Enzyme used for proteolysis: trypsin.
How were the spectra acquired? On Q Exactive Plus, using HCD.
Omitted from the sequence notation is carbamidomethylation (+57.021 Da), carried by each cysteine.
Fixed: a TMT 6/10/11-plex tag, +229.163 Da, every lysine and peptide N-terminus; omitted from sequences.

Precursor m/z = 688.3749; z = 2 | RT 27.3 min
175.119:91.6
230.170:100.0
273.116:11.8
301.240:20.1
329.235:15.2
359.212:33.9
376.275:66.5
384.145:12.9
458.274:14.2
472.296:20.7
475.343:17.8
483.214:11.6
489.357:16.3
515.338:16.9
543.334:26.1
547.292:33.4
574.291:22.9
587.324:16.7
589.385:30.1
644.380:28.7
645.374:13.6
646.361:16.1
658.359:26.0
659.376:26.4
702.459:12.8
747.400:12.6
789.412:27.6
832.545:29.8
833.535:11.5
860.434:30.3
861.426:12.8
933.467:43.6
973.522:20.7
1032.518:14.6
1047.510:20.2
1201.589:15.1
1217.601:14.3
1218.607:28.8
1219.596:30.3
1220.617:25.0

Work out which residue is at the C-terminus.
The residue is arginine (R).

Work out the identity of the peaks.
230.170 -> tag ion; 175.119 -> y_1; 860.434 -> b_6; 789.412 -> b_5; 658.359 -> b_4; 973.522 -> b_7; 1047.510 -> y_9; 301.240 -> a_1; 587.324 -> b_3; 329.235 -> b_1; 458.274 -> b_2; 273.116 -> y_2-NH3

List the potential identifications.
VEEAMALIDR, near certain
Probable co-eluting peptide: TTDVTGEVILPEGTEM[+15.9949]VMPGDNVTINVK (5+), giving 376.275 -> y_1; 475.343 -> y_2; 547.292 -> b_3; 589.385 -> y_3; 646.361 -> b_4; 933.467 -> b_7